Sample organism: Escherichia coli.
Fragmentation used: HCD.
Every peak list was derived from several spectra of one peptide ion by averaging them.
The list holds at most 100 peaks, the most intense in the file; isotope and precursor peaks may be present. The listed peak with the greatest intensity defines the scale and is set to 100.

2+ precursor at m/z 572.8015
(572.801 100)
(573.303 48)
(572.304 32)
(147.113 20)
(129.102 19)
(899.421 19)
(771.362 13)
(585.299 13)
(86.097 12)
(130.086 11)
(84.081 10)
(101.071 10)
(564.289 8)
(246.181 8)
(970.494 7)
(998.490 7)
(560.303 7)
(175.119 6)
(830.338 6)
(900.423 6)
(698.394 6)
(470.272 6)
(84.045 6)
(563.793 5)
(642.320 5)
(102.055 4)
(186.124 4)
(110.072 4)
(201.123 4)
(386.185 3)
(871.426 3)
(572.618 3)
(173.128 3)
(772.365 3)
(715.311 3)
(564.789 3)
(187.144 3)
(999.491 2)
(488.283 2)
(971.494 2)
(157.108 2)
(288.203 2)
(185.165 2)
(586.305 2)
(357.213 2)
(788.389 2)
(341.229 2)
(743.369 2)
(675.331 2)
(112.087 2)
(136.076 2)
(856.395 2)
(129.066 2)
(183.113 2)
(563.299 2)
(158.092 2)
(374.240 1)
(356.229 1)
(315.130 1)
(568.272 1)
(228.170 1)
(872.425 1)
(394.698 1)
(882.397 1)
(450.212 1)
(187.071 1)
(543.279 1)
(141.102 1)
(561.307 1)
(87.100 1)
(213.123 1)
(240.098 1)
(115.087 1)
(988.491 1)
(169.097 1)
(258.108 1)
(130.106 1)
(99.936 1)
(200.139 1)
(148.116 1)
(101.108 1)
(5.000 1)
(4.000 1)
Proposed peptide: RALEN(+0.98)GEQVK
Assignment confidence: firm
Modified residues: deamidation on N5; Elemental formula: C47H81N15O18; Calculated monoisotopic mass: 1143.5884 Da; Intensity explained: 79%; Bonds covered: 8 of 9; Source protein: Integration host factor subunit alpha (ihfA, P0A6X7); Position in protein: 36-45
Annotated peaks: 84.045 = immonium E-H2O, 84.081 = immonium K-NH3, 86.097 = immonium L/I, 87.100 = immonium L/I isotope, 101.071 = immonium Q, 101.108 = immonium K, 102.055 = immonium E, 112.087 = immonium R-NH3, 129.102 = y1-H2O, 130.086 = y1-NH3, 130.106 = y1-H2O isotope, 147.113 = y1, 148.116 = y1 isotope, 187.071 = internal GE, 228.170 = y2-H2O, 240.098 = internal EQ-H2O, 246.181 = y2, 258.108 = internal EQ, 315.130 = internal GEQ, 341.229 = b3, 356.229 = y3-H2O, 357.213 = y3-NH3, 374.240 = y3, 386.185 = b7++, 450.212 = b8++, 470.272 = b4, 543.279 = y5-NH3, 560.303 = y5, 561.307 = y5 isotope, 563.793 = precursor-H2O++, 564.289 = precursor-NH3++, 564.789 = precursor-NH3++ isotope, 568.272 = b5-NH3, 572.801 = precursor++, 573.303 = precursor++ isotope, 585.299 = b5, 586.305 = b5 isotope, 642.320 = b6, 675.331 = y6, 743.369 = a7, 771.362 = b7, 772.365 = b7 isotope, 871.426 = a8, 872.425 = a8 isotope, 882.397 = b8-NH3, 899.421 = b8, 900.423 = b8 isotope, 970.494 = a9, 971.494 = a9 isotope, 988.491 = y9, 998.490 = b9, 999.491 = b9 isotope